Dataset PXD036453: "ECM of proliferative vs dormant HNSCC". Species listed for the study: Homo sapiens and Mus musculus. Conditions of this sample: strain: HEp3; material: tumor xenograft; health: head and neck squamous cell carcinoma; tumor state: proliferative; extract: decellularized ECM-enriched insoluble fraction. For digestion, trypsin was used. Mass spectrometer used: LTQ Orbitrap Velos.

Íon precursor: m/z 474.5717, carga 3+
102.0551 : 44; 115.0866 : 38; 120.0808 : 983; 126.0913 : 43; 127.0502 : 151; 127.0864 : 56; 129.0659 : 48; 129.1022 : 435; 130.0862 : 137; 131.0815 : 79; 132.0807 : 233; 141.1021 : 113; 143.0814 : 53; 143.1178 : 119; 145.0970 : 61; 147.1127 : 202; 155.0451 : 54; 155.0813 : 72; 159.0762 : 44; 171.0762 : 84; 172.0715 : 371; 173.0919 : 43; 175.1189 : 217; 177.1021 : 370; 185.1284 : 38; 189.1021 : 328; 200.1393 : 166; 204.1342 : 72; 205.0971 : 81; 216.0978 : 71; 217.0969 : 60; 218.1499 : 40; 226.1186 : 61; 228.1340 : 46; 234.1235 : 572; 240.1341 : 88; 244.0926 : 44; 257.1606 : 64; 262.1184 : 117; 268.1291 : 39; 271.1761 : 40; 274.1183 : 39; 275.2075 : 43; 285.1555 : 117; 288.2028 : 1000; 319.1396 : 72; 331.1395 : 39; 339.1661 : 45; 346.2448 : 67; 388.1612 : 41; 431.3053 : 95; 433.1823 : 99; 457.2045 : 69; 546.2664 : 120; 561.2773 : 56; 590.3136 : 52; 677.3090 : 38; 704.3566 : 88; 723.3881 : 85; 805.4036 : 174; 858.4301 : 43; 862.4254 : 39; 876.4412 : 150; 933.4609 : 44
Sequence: [Carbamidomethyl]-GFGNIATNEDAKK, probability 0.70
Assigned peaks:
102.0551 : 44 Imm-E; 115.0866 : 38 ?; 120.0808 : 983 Imm-F; 126.0913 : 43 ?; 127.0502 : 151 ?; 127.0864 : 56 ?; 129.0659 : 48 ?; 129.1022 : 435 y1-H2O; 130.0862 : 137 y1-NH3; 131.0815 : 79 ?; 132.0807 : 233 ?; 141.1021 : 113 ?; 143.0814 : 53 ?; 143.1178 : 119 ?; 145.0970 : 61 ?; 147.1127 : 202 y1; 155.0451 : 54 ?; 155.0813 : 72 ?; 159.0762 : 44 ?; 171.0762 : 84 ?; 172.0715 : 371 ?; 173.0919 : 43 ?; 175.1189 : 217 ?; 177.1021 : 370 ?; 185.1284 : 38 ?; 189.1021 : 328 ?; 200.1393 : 166 ?; 204.1342 : 72 ?; 205.0971 : 81 ?; 216.0978 : 71 ?; 217.0969 : 60 ?; 218.1499 : 40 ?; 226.1186 : 61 ?; 228.1340 : 46 ?; 234.1235 : 572 a2; 240.1341 : 88 ?; 244.0926 : 44 ?; 257.1606 : 64 ?; 262.1184 : 117 b2; 268.1291 : 39 ?; 271.1761 : 40 ?; 274.1183 : 39 ?; 275.2075 : 43 y2; 285.1555 : 117 GNI internal; 288.2028 : 1000 ?; 319.1396 : 72 b3; 331.1395 : 39 ?; 339.1661 : 45 ?; 346.2448 : 67 y3; 388.1612 : 41 ?; 431.3053 : 95 ?; 433.1823 : 99 b4; 457.2045 : 69 ?; 546.2664 : 120 b5; 561.2773 : 56 ?; 590.3136 : 52 y5; 677.3090 : 38 ?; 704.3566 : 88 y6; 723.3881 : 85 ?; 805.4036 : 174 y7; 858.4301 : 43 y8-H2O; 862.4254 : 39 ?; 876.4412 : 150 y8; 933.4609 : 44 ?